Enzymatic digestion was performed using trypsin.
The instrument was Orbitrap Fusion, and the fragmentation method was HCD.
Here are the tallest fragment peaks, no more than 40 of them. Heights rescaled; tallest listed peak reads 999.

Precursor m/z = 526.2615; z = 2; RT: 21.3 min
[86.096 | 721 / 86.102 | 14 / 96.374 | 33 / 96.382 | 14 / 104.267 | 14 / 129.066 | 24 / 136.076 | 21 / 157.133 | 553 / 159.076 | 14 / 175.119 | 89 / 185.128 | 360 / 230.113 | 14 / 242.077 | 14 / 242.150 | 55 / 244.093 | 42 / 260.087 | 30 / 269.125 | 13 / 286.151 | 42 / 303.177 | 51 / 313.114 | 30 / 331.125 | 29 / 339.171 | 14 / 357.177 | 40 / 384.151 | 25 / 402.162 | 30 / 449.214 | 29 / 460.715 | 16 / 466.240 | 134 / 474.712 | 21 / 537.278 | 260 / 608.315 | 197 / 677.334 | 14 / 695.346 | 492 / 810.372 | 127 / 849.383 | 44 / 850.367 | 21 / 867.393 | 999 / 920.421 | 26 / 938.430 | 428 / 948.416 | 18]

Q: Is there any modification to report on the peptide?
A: None to report.

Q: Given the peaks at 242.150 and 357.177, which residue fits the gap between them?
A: The peaks are 115.027 apart, matching aspartate (D) with residue mass 115.027.

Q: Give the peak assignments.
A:
- y1, 175.119
- y2, 303.177
- y3, 466.240
- y4, 537.278
- y5, 608.315
- y6, 695.346
- y7, 810.372
- y8, 867.393
- y9, 938.430
- b2, 185.128
- b3, 242.150
- b4, 357.177
- y2-17, 286.151
- y3-17, 449.214
- y6-18, 677.334
- y8-18, 849.383
- y8-17, 850.367
- y9-18, 920.421
- y9-18(2+), 460.715
- a2, 157.133
- int(AG), 129.066
- int(SA), 159.076
- int(SAA), 230.113
- int(GDS-18), 242.077
- int(AGD), 244.093
- int(GDS), 260.087
- int(AGDS), 331.125
- L/I immonium, 86.096
- Y immonium, 136.076

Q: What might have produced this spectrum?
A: LAGDSAAYQR
Confidence in the match: near certain

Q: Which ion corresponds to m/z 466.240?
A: Peak at m/z 466.240, assigned y3: the last 3 residues (YQR), charge 1+.

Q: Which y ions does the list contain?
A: y1, y2, y3, y4, y5, y6, y7, y8 and y9.

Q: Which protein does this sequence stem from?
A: 3-ketoacyl-CoA thiolase 2, peroxisomal (PED1, Q56WD9), residues 35 to 44.